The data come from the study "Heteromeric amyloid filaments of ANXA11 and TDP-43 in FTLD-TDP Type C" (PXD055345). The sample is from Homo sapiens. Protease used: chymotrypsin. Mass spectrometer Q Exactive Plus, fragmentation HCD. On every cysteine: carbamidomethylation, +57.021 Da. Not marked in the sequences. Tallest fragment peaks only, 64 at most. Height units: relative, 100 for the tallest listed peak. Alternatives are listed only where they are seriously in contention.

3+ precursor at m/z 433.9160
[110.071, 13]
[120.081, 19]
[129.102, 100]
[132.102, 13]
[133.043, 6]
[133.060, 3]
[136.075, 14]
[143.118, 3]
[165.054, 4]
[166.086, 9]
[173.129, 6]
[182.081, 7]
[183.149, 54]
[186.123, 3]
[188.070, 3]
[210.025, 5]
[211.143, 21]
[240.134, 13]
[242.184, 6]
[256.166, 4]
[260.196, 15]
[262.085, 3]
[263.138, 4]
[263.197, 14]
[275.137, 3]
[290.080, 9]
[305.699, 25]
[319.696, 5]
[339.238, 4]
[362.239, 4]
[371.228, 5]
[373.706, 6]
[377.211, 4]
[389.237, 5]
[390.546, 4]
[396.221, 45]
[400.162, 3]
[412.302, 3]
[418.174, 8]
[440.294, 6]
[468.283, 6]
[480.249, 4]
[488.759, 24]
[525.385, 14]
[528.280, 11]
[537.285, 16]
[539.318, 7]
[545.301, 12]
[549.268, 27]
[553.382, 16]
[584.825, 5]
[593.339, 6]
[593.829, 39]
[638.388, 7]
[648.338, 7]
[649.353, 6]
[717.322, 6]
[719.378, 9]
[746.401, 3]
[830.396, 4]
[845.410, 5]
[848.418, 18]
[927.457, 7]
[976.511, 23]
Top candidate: LPIKEAVCEKL
Chance of being right: 0.99
Competing matches: none close
Modifications: only the fixed ones
Chemical formula: C58H102N14O17S
Theoretical neutral mass: 1298.7268 Da
Bonds covered: 10 of 10
Protein's organism: Homo sapiens
Order not fixed by the main ion series: none
Labelled peaks:
- y1 +L, 132.102
- y2 +K, 260.196
- y3 +E, 389.237
- y4 +C, 549.268
- y4(2+), 275.137
- y5 +V, 648.338
- y6 +A, 719.378
- y7 +E, 848.418
- y8 +K, 976.511
- y8(2+), 488.759
- y9(2+) +I, 545.301
- y10(2+) +P, 593.829
- y10(3+), 396.221
- b2 +LP, 211.143
- b10(2+), 584.825
- y2-H2O, 242.184
- y3-H2O, 371.228
- y8-NH3(2+), 480.249
- a2, 183.149
- PIK internal, 339.238
- CEK-H2O internal, 400.162
- CEK internal, 418.174
- PIKE internal, 468.283
- PIKEA internal, 539.318
- PIKEAV internal, 638.388
- C(cam) immonium, 133.043